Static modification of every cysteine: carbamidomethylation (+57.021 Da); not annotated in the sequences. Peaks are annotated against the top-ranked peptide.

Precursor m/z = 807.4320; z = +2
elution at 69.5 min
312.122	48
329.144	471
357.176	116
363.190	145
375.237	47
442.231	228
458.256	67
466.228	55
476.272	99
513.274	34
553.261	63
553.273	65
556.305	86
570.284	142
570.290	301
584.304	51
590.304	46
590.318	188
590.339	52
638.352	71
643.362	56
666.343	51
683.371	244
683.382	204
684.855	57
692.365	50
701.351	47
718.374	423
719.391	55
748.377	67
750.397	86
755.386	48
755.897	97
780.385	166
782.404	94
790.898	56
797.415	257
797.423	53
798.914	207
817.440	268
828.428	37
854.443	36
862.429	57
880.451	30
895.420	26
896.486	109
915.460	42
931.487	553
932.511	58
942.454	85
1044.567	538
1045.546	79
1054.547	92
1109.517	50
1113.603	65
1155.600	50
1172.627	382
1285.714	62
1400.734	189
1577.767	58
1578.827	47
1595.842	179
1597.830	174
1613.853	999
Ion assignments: b3-NH3+ (312.12), b3+ (329.14), DLQ internal (357.18), y3+ (363.19), b4+ (442.23), y4-H2O+ (458.26), y4+ (476.27), b5-NH3+ (553.26), b5+ (570.29), y5+ (590.32), y11++ (643.36), b6-NH3+ (666.34), b6+ (683.37), y12-NH3++ (692.37), y6-NH3+ (701.35), y6+ (718.37), y13++ (750.40), b7-NH3+ (780.39), b7+ (797.42), precursor-NH3++ (798.91), y7+ (817.44), b8+ (896.49), y8+ (931.49), y9+ (1044.57), y10-NH3+ (1155.60), y10+ (1172.63), y11+ (1285.71), y12+ (1400.73), precursor+ (1613.85)
Best match: NVDLQLNVQNLTDK
Confidence: 99%
Mods: none; Elemental formula: C68H116N20O25; Calculated mass: 1612.8420 Da; Precursor mass error: +4.6 ppm; Share of listed intensity explained: 72%; Cleavages seen: 11 of 13; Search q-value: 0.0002; Observed mass: 1612.849 Da

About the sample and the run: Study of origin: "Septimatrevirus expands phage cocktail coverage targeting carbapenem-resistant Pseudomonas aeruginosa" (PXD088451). Protein digestion was performed with trypsin. Acquisition instrument: timsTOF HT.